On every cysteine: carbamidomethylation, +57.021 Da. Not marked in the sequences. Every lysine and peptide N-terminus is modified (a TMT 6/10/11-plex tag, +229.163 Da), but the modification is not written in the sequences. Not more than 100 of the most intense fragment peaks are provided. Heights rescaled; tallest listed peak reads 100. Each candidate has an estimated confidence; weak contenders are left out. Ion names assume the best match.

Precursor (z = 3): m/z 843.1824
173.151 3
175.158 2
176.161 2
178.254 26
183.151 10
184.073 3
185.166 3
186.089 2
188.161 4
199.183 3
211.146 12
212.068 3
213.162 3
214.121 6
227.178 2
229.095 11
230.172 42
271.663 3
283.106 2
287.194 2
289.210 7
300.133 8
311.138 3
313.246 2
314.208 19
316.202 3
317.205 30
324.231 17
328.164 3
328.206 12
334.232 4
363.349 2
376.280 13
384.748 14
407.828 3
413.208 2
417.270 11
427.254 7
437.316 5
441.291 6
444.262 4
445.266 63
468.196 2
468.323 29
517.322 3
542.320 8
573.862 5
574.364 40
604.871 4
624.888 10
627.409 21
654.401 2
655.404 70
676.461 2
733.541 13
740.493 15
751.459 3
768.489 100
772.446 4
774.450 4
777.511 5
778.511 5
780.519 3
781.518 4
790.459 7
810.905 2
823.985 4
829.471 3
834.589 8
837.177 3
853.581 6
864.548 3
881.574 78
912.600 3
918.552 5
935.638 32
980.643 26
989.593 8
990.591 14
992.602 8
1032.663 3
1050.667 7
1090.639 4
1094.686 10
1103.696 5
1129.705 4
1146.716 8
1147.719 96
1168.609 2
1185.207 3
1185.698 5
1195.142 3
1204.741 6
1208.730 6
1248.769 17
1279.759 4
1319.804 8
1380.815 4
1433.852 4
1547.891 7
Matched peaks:
  183.151 int PI-CO
  185.166 int LV-CO
  186.089 int NA
  199.183 int IL-CO
  211.146 int PI
  213.162 int LV
  214.121 int VN
  227.178 int IL
  229.095 int NN
  230.172 intact tag
  289.210 a1
  300.133 int NNA
  317.205 b1
  324.231 int PIL
  328.164 int VNN
  376.280 y1
  417.270 a2
  427.254 b2-H2O
  437.316 int PILL
  445.266 b2
  468.323 y4^2
  517.322 y5-NH3^2
  542.320 b3
  574.364 y6^2
  624.888 y7^2
  627.409 a4
  655.404 b4
  733.541 y2
  740.493 a5
  751.459 b5-NH3
  768.489 b5
  772.446 int PDTTK
  774.450 y10^2
  823.985 y11^2
  834.589 y3
  837.177 parent-H2O^3
  853.581 a6
  864.548 b6-NH3
  881.574 b6
  935.638 y4
  980.643 b7
  1032.663 y5-H2O
  1050.667 y5
  1094.686 b8
  1129.705 y6-H2O
  1147.719 y6
  1208.730 b9
  1248.769 y7
  1279.759 b10
  1319.804 y8
  1380.815 b11
  1433.852 y9
  1547.891 y10
Assignment: SQPILLVNNATPDTTKK, probability 99%
Modified residues: only the fixed ones
Formula: C104[13C]12H198N25[15N]3O33
Calculated monoisotopic mass: 2526.4990 Da
Matched intensity: 79%
Cleavages seen: 16 of 16
Source protein: Ig domain protein group 2 domain protein (Dhaf_4728, B8FYX1)
Residues: 278-294
Organism: Desulfitobacterium hafniense
Precursor neutral mass: 2526.525 Da

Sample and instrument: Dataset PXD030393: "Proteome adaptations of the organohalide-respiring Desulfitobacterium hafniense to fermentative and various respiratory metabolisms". The sample was sourced from Desulfitobacterium hafniense DCB-2. Experimental condition: strain: DCB-2; material: cells; extract: OFF-Gel peptide fraction; fraction: 11. Proteins were subjected to digestion with trypsin. The mass spectrometer used was Orbitrap Fusion Lumos, with HCD as the fragmentation method.